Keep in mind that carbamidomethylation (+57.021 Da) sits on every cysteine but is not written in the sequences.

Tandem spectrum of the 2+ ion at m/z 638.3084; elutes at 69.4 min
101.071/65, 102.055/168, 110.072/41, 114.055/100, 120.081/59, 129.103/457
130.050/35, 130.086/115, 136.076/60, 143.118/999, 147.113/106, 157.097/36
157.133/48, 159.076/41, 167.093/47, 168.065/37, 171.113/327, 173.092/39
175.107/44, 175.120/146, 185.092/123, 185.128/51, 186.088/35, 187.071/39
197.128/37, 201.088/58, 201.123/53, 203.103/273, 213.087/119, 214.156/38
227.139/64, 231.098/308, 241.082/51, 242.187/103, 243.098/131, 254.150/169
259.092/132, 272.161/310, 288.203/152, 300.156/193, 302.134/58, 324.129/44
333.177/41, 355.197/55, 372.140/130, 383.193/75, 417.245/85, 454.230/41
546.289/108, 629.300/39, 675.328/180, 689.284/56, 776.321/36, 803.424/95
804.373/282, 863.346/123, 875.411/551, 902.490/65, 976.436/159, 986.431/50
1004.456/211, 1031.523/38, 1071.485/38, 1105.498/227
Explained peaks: [(175.120, "y(1)"), (288.203, "y(2)"), (417.245, "y(3)"), (546.289, "y(4)"), (675.328, "y(5)"), (804.373, "y(6)"), (875.411, "y(7)"), (1004.456, "y(8)"), (1105.498, "y(9)"), (171.113, "b(2)"), (272.161, "b(3)"), (254.150, "b(3)-H2O"), (383.193, "b(4)-H2O"), (454.230, "b(5)-H2O"), (143.118, "a(2)"), (629.300, "prec-H2O 2+"), (173.092, "int. EA-CO"), (201.088, "int. EA"), (203.103, "int. TE-CO"), (213.087, "int. TE-H2O"), (231.098, "int. TE"), (241.082, "int. EE-H2O"), (259.092, "int. EE"), (302.134, "int. TEA"), (102.055, "Imm-E")]
Matches:
  GLTEAEEEELR (99%)
Modified residues: none
Chemical formula: C52H86N14O23
Bond coverage: 9 of 10
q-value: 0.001
Organism: Homo sapiens
Neutral mass: 1274.602 Da
Residues whose order the peaks leave open: G1-L2

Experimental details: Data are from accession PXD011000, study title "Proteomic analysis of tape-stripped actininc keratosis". Source organism: Homo sapiens. Sample conditions: material: skin stratum corneum (tape strip); clinical group: normal skin. Proteolysis: trypsin. The instrument in this experiment was Q Exactive; ions were fragmented by HCD.